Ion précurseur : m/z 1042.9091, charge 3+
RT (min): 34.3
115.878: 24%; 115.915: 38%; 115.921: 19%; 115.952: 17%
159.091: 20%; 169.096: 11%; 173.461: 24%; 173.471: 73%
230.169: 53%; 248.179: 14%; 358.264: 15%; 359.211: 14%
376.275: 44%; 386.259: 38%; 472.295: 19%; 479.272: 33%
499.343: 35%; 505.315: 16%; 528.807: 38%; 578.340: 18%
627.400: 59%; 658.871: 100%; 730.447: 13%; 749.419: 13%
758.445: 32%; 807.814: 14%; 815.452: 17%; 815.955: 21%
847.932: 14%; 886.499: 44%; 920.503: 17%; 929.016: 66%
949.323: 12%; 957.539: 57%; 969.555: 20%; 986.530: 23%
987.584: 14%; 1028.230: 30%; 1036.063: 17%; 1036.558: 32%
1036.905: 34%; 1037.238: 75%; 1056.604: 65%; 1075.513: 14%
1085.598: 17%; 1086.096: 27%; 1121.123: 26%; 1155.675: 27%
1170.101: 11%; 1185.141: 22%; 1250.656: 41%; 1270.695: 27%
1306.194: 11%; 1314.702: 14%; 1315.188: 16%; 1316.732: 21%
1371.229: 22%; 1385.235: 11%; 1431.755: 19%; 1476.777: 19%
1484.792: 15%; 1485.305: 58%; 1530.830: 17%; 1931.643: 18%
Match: (tmt)-GVLQMQAVVDQVVVDTTQPVREEK(tmt)
Confidence: 0.99
Formula: C130[13C]8H234N34[15N]2O43S
Theoretical neutral mass: 3125.7160 Da
Bonds covered: 15 of 23
Protein match: Uncharacterized protein (CTHT_0064890, G0SG35)
Protein's organism: Chaetomium thermophilum
Residues whose order the peaks leave open: G1-V2, Q11-V12, T16-E22
Interpreted peaks:
ion	m/z
intact tag	230.169
a2	358.264
y1	376.275
b2	386.259
b3	499.343
y2	505.315
b4	627.400
y9^2+	658.871
a5	730.447
b5	758.445
y12^2+	815.452
y12^2+ M+1	815.955
b6	886.499
y14-NH3^2+	920.503
y14^2+	929.016
b7	957.539
y6-NH3	969.555
y15^2+	986.530
y16^2+	1036.063
y16^2+ M+1	1036.558
parent-H2O^3+	1036.905
parent-NH3^3+	1037.238
b8	1056.604
y17^2+	1085.598
y17^2+ M+1	1086.096
y18^2+	1121.123
b9	1155.675
y19^2+	1185.141
y20^2+	1250.656
b10	1270.695
y21^2+	1314.702
y9	1316.732
y22^2+	1371.229
y10	1431.755
y11	1530.830

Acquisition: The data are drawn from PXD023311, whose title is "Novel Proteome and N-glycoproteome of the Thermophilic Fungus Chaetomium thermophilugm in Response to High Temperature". The sample is from Thermochaetoides thermophila. Sample details: strain: CGMCC 3.17990; material: mycelium; medium: CCM medium; time: 3 days growth; temperature: 30, 50 and 55 °C mixed in one TMT set; fraction: 4. The proteins underwent trypsin digestion. Fragmentation by HCD; spectra measured on Q Exactive Plus.